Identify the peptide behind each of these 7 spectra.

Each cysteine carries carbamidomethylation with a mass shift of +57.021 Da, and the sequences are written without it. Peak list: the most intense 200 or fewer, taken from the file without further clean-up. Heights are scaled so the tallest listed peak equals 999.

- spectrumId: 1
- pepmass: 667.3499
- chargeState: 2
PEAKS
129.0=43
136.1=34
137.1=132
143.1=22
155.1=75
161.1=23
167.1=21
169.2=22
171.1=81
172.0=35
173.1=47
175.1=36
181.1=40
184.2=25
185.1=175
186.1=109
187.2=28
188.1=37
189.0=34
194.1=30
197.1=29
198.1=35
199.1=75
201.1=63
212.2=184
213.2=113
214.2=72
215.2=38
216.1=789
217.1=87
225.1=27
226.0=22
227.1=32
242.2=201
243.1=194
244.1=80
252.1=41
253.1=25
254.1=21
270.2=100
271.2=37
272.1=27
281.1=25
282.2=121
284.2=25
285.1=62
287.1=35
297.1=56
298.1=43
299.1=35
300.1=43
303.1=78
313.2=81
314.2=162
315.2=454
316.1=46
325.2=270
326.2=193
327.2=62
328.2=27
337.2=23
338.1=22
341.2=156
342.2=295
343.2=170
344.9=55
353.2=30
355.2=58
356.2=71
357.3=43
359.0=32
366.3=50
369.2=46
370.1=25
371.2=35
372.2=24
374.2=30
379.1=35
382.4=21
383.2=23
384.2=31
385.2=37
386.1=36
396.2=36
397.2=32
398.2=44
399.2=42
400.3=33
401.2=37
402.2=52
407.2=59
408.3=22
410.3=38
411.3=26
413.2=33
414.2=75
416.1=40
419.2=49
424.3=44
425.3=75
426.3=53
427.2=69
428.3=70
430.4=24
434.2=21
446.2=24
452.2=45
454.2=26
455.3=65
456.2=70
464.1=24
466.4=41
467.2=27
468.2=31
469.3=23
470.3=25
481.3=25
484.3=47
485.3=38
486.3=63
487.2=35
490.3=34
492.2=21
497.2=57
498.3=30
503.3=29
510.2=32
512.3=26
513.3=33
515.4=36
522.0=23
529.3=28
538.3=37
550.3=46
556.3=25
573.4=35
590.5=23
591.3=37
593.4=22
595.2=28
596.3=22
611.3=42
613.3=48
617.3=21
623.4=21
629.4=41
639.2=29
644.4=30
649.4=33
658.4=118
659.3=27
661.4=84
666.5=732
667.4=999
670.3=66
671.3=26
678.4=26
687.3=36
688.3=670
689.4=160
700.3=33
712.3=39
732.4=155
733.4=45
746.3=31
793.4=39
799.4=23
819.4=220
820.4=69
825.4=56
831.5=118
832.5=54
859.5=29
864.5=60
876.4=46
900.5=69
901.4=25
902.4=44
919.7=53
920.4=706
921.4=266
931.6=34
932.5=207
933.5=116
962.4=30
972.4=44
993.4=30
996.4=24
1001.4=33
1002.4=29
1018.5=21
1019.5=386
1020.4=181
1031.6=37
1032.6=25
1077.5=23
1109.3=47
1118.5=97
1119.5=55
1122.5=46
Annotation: {"185.1": "y1", "282.2": "y2", "419.2": "y3", "490.3": "y4", "591.3": "y5", "688.3": "y6", "819.4": "y7", "920.4": "y8", "1019.5": "y9", "1118.5": "y10", "216.1": "b2", "315.2": "b3", "414.2": "b4", "902.4": "y8-H2O", "198.1": "b2-H2O", "199.1": "b2-NH3", "297.1": "b3-H2O", "396.2": "b4-H2O", "188.1": "a2", "287.1": "a3", "658.4": "precursor-H2O 2+", "689.4": "y6 iso1", "820.4": "y7 iso1", "921.4": "y8 iso1", "1020.4": "y9 iso1", "1119.5": "y10 iso1"}
Putative peptide: TNVVTMPTAHPR(+10.01) (0.99)
Explained intensity: 32%
Cleavages seen: 10 of 11
Taxon: Homo sapiens
Precursor neutral mass: 1332.685 Da

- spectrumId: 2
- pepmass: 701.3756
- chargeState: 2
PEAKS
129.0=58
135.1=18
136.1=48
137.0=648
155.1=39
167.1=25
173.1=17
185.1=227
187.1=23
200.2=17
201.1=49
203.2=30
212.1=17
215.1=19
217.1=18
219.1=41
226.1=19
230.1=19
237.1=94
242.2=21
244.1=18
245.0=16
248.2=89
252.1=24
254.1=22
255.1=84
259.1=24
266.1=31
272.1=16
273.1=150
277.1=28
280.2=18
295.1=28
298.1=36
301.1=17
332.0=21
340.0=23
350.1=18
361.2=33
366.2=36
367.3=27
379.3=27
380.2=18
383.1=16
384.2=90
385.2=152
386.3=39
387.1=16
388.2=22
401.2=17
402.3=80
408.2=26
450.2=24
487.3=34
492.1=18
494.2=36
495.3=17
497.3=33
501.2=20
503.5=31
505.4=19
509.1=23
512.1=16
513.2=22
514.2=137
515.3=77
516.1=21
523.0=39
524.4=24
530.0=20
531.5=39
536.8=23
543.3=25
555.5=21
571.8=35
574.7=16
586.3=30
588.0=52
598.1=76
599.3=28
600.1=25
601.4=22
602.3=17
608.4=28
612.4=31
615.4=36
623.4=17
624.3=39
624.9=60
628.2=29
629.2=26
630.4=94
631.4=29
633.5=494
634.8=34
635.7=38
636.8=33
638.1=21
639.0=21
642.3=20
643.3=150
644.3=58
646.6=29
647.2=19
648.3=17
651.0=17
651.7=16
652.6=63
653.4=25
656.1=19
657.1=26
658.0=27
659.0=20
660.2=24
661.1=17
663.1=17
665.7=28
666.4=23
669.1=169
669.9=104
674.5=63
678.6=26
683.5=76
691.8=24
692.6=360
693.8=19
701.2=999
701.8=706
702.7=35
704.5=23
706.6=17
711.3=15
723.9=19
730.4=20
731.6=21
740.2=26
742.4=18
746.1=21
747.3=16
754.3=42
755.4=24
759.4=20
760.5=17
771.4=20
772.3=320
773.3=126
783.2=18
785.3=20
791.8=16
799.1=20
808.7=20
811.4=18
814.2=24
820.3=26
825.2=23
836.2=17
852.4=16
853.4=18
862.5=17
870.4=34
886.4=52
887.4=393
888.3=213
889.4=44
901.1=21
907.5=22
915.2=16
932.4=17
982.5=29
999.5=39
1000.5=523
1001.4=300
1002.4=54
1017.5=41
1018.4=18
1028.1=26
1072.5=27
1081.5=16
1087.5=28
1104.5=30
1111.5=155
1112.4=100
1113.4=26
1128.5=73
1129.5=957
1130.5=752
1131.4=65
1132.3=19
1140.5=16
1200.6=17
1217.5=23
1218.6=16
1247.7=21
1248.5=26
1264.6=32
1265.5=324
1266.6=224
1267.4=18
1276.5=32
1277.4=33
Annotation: {"185.1": "y1", "298.1": "y2", "514.2": "y4", "643.3": "y5", "772.3": "y6", "887.4": "y7", "1000.5": "y8", "1129.5": "y9", "1265.5": "y10", "633.5": "y10 2+", "273.1": "b2", "402.3": "b3", "515.3": "b4", "630.4": "b5", "759.4": "b6", "1017.5": "b8", "1104.5": "b9", "1217.5": "b10", "167.1": "y1-H2O", "754.3": "y6-H2O", "1111.5": "y9-H2O", "255.1": "b2-H2O", "384.2": "b3-H2O", "497.3": "b4-H2O", "999.5": "b8-H2O", "487.3": "a4", "385.2": "y3 or b3-NH3", "692.6": "precursor-H2O 2+", "516.1": "b4 iso1", "631.4": "b5 iso1", "644.3": "y5 iso1", "773.3": "y6 iso1", "1001.4": "y8 iso1", "1018.4": "b8 iso1", "1130.5": "y9 iso1", "1218.6": "b10 iso1", "1266.6": "y10 iso1"}
Putative peptide: K(+8.01)K(+8.01)ELDEEESIR(+10.01) (0.99)
Explained intensity: 48%
Cleavages seen: 10 of 10
Taxon: Homo sapiens
Precursor neutral mass: 1400.737 Da

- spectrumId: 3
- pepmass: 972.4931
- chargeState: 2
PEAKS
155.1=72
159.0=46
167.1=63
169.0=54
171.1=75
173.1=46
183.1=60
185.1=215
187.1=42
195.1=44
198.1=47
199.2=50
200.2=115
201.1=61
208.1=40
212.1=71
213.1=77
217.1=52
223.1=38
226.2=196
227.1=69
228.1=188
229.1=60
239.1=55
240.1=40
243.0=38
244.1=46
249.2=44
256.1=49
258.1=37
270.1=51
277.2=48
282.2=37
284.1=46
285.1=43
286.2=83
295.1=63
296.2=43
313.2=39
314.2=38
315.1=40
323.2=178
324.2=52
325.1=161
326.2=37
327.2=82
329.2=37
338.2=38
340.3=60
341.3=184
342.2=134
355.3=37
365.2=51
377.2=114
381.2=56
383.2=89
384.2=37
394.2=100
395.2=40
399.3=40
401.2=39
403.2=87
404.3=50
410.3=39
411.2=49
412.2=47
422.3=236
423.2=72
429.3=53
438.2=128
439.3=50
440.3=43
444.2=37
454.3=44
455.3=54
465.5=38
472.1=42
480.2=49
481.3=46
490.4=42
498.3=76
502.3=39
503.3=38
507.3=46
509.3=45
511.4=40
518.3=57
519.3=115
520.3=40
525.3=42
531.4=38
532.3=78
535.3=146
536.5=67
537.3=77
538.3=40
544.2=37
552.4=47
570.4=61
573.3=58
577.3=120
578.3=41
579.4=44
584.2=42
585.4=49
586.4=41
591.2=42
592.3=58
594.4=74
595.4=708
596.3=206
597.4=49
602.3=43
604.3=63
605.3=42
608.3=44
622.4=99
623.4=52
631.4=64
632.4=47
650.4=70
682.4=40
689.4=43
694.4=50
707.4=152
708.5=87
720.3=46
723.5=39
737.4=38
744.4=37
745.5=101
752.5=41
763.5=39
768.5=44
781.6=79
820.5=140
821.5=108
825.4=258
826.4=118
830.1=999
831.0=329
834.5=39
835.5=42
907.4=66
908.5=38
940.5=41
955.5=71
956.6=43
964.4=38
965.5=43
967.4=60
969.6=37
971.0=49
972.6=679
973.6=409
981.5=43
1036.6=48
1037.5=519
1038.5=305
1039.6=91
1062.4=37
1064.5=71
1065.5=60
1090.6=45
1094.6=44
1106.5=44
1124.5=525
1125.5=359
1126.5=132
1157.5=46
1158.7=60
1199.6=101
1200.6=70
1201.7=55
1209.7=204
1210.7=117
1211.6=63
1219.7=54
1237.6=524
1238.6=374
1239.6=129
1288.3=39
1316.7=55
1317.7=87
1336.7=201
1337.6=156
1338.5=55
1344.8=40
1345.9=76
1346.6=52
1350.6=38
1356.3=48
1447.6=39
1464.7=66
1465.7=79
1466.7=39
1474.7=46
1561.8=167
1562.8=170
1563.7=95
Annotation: {"185.1": "y1", "314.2": "y2", "401.2": "y3", "498.3": "y4", "595.4": "y5", "694.4": "y6", "825.4": "y7", "940.5": "y8", "1037.5": "y9", "519.3": "y9 2+", "1124.5": "y10", "1237.6": "y11", "1336.7": "y12", "1464.7": "y13", "1561.8": "y14", "830.1": "y15 2+", "171.1": "b2", "286.2": "b3", "383.2": "b4", "608.3": "b6", "707.4": "b7", "820.5": "b8", "907.4": "b9", "167.1": "y1-H2O", "577.3": "y5-H2O", "365.2": "b4-H2O", "591.2": "b6-NH3", "689.4": "b7-H2O", "258.1": "a3", "596.3": "y5 iso1", "708.5": "b7 iso1", "826.4": "y7 iso1", "908.5": "b9 iso1", "1038.5": "y9 iso1", "1125.5": "y10 iso1", "1238.6": "y11 iso1", "1337.6": "y12 iso1", "1562.8": "y14 iso1"}
Putative peptide: GIDPPQVLSPDMVPPSER(+10.01) (0.99)
Explained intensity: 39%
Cleavages seen: 16 of 17
Taxon: Homo sapiens
Precursor neutral mass: 1942.972 Da

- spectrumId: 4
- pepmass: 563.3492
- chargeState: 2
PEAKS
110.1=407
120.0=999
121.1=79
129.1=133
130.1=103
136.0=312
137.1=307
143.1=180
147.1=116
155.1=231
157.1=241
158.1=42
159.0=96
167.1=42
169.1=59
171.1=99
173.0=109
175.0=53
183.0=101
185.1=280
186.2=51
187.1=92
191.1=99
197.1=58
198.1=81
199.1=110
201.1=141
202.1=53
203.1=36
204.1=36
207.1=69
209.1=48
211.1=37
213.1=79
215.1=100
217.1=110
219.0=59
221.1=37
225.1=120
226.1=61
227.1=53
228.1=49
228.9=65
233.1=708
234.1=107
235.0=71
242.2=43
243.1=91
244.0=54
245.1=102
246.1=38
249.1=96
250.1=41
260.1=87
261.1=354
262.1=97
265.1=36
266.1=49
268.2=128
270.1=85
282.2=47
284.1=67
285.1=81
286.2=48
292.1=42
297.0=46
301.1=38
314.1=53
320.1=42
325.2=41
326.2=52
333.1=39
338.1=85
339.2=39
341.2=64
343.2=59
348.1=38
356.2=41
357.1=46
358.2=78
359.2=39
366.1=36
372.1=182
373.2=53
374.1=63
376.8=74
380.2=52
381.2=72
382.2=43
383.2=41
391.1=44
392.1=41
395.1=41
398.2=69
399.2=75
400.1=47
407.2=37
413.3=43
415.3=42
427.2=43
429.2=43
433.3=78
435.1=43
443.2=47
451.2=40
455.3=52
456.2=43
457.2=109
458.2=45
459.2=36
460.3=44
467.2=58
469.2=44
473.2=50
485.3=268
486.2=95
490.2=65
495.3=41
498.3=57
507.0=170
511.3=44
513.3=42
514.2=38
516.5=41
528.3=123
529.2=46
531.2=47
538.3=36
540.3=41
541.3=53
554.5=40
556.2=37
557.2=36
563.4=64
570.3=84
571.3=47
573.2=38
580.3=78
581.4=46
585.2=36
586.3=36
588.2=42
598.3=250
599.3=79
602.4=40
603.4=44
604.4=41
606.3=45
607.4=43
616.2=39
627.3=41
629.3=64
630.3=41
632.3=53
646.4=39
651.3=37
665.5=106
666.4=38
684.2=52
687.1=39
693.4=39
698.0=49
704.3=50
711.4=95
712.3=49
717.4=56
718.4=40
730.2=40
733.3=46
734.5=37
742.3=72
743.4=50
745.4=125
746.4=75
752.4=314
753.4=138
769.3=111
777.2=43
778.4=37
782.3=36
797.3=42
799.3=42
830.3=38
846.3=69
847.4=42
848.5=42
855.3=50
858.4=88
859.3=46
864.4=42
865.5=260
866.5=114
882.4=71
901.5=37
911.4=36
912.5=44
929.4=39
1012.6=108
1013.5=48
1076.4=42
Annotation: {"155.1": "y1", "268.2": "y2", "381.2": "y3", "528.3": "y4", "665.5": "y5", "752.4": "y6", "865.5": "y7", "1012.6": "y8", "507.0": "y8 2+", "261.1": "b2", "374.1": "b3", "598.3": "b5", "745.4": "b6", "858.4": "b7", "243.1": "b2-H2O", "356.2": "b3-H2O", "443.2": "b4-H2O", "233.1": "a2", "570.3": "a5", "110.1": "imm H", "120.0": "imm F", "529.2": "y4 iso1", "599.3": "b5 iso1", "666.4": "y5 iso1", "746.4": "b6 iso1", "753.4": "y6 iso1", "859.3": "b7 iso1", "866.5": "y7 iso1", "1013.5": "y8 iso1"}
Putative peptide: LFISHFLLK(+8.01) (0.99)
Explained intensity: 33%
Cleavages seen: 8 of 8
Taxon: Homo sapiens
Precursor neutral mass: 1124.684 Da

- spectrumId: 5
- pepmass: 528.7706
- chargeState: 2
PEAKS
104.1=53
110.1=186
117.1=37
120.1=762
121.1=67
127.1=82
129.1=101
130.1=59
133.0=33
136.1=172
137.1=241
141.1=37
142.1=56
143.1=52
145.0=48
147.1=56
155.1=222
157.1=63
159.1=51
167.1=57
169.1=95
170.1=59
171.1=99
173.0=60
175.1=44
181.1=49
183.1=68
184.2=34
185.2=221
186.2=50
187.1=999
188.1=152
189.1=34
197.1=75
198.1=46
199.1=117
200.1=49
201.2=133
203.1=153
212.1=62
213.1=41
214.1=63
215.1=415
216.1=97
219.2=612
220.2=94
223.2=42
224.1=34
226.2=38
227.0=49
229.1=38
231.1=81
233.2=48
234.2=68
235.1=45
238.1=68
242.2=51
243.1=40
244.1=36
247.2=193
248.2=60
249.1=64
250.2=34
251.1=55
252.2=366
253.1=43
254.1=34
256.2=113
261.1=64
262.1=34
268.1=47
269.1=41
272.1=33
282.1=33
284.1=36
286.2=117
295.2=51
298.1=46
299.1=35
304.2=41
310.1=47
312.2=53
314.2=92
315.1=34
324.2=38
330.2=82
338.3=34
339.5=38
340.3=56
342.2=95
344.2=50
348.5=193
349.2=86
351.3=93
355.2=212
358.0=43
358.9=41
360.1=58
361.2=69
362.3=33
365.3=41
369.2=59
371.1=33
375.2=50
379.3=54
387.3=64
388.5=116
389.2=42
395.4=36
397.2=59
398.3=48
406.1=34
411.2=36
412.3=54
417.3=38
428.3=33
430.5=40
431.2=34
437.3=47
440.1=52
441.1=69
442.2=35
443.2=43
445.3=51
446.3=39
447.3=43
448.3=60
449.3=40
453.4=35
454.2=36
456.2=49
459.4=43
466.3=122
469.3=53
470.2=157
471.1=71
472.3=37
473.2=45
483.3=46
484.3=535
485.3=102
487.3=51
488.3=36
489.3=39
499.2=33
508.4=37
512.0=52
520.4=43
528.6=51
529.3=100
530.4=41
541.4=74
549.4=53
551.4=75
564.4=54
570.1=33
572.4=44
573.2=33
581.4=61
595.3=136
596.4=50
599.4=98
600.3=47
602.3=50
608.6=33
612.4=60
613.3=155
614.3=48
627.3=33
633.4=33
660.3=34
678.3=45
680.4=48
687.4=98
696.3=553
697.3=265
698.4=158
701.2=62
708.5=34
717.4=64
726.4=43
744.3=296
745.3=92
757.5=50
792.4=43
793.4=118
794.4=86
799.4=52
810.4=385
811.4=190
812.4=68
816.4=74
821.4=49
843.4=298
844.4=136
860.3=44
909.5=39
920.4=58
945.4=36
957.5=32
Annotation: {"185.2": "y1", "256.2": "y2", "355.2": "y3", "470.2": "y4", "599.4": "y5", "696.3": "y6", "810.4": "y7", "909.5": "y8", "247.2": "b2", "361.2": "b3", "792.4": "y7-H2O", "793.4": "y7-NH3", "344.2": "b3-NH3", "219.2": "a2", "600.3": "y5 iso1", "697.3": "y6 iso1", "811.4": "y7 iso1"}
Putative peptide: FVNPEDVAR(+10.01) (0.99)
Explained intensity: 19%
Cleavages seen: 8 of 8
Taxon: Homo sapiens
Precursor neutral mass: 1055.527 Da

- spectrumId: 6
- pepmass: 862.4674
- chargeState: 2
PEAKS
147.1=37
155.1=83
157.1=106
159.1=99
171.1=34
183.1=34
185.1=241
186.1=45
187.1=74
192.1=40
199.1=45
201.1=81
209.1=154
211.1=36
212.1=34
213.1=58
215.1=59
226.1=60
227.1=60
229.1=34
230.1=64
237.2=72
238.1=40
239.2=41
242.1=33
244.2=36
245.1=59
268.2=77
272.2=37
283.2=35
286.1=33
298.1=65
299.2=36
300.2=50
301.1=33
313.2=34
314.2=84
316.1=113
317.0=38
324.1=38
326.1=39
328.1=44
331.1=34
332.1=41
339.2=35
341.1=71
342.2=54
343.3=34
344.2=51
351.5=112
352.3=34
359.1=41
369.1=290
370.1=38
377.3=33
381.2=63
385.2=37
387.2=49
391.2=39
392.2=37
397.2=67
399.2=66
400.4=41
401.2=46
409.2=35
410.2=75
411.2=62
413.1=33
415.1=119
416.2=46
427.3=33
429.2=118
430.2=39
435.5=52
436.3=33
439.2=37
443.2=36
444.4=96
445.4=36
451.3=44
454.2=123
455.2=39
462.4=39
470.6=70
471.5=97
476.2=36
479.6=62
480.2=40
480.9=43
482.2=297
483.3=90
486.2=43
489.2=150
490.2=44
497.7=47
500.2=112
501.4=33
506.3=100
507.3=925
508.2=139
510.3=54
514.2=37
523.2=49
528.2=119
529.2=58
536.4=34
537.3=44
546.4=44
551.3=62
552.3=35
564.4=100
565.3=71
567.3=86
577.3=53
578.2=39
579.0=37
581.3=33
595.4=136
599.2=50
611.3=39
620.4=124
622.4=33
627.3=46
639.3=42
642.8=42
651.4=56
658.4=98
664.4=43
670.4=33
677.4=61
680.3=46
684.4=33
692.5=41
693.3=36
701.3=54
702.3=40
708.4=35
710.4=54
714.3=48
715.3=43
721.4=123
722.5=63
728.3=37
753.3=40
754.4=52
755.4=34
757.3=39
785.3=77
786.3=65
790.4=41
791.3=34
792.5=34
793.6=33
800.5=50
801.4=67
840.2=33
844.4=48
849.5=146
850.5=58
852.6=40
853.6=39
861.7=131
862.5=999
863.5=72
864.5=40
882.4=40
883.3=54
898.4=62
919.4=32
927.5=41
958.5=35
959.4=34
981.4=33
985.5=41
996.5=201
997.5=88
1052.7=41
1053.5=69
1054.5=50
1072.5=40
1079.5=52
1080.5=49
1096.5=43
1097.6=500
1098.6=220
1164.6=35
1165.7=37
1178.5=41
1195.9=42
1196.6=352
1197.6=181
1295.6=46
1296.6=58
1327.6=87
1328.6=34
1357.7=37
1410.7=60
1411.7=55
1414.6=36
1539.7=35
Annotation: {"313.2": "y2", "410.2": "y3", "507.3": "y4", "620.4": "y5", "721.4": "y6", "849.5": "y7", "996.5": "y8", "1097.6": "y9", "1196.6": "y10", "314.2": "b3", "429.2": "b4", "528.2": "b5", "627.3": "b6", "728.3": "b7", "489.2": "y4-H2O", "1079.5": "y9-H2O", "510.3": "b5-H2O", "710.4": "b7-H2O", "985.5": "b9-H2O", "1296.6": "b12-H2O", "157.1": "a2", "286.1": "a3", "401.2": "a4", "500.2": "a5", "185.1": "y1 or b2", "430.2": "b4 iso1", "508.2": "y4 iso1", "722.5": "y6 iso1", "850.5": "y7 iso1", "997.5": "y8 iso1", "1098.6": "y9 iso1", "1197.6": "y10 iso1"}
Putative peptide: LAEDVVTFQTLPPQR(+10.01) (0.99)
Explained intensity: 31%
Cleavages seen: 11 of 14
Taxon: Homo sapiens
Precursor neutral mass: 1722.920 Da

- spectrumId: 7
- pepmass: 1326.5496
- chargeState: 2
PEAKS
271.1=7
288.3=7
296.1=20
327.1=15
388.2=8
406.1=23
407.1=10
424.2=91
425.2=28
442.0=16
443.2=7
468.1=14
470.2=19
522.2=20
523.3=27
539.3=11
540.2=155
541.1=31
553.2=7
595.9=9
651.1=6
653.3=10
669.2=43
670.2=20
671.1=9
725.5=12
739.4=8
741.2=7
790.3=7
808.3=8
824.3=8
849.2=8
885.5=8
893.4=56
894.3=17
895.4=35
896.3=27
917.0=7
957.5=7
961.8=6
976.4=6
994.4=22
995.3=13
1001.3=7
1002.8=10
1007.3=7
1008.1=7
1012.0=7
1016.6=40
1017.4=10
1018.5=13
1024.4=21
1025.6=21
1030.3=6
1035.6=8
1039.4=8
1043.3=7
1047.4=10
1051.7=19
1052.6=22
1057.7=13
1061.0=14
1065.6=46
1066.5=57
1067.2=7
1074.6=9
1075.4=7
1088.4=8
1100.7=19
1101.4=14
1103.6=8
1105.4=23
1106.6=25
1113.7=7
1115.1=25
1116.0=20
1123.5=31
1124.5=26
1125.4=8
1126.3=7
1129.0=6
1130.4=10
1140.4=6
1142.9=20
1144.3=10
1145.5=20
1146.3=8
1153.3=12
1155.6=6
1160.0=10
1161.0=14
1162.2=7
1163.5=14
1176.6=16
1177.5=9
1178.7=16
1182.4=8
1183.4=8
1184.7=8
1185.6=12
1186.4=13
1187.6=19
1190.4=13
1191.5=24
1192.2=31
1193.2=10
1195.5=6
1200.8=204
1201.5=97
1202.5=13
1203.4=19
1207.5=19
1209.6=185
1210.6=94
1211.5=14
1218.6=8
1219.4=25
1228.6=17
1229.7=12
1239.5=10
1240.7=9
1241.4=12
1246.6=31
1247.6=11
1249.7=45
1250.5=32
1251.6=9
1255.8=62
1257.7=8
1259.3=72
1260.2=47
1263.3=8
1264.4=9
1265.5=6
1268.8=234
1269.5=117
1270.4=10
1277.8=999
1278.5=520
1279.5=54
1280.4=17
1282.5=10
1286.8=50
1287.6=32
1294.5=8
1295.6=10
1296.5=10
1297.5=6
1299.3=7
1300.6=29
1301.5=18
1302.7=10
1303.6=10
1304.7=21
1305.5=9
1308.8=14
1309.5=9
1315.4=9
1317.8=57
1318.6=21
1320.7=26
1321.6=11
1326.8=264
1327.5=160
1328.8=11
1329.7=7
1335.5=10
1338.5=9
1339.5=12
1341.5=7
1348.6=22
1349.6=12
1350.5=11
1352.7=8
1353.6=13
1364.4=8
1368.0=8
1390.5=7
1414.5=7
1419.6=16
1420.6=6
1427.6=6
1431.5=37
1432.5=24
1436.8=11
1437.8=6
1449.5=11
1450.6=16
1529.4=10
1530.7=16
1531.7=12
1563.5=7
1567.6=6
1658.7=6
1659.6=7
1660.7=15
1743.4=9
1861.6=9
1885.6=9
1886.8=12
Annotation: {"424.2": "y4", "523.3": "y5", "893.4": "y9", "425.2": "b3", "540.2": "b4", "669.2": "b5", "895.4": "b7", "1024.4": "b8", "1300.6": "y12-H2O", "1431.5": "b12-H2O", "1016.6": "b18-H3PO4 2+", "1200.8": "b22-H3PO4 2+", "1277.8": "precursor-H3PO4 2+", "541.1": "b4 iso1", "670.2": "b5 iso1", "894.3": "y9 iso1"}
Putative peptide: R(+10.01)EEDEPEER(+10.01)SGDET(+79.97)PGSEVPGDK(+8.01) (0.85); R(+10.01)EEDEPEER(+10.01)SGDETPGS(+79.97)EVPGDK(+8.01) (0.05)
Explained intensity: 30%
Cleavages seen: 8 of 22
Taxon: Homo sapiens
Precursor neutral mass: 2651.085 Da

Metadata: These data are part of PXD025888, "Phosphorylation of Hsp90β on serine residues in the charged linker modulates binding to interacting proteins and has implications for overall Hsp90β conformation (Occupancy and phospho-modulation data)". The sample is from Homo sapiens. Instrument for these spectra: Orbitrap Fusion. Expect fragment mass errors of up to 0.5 m/z.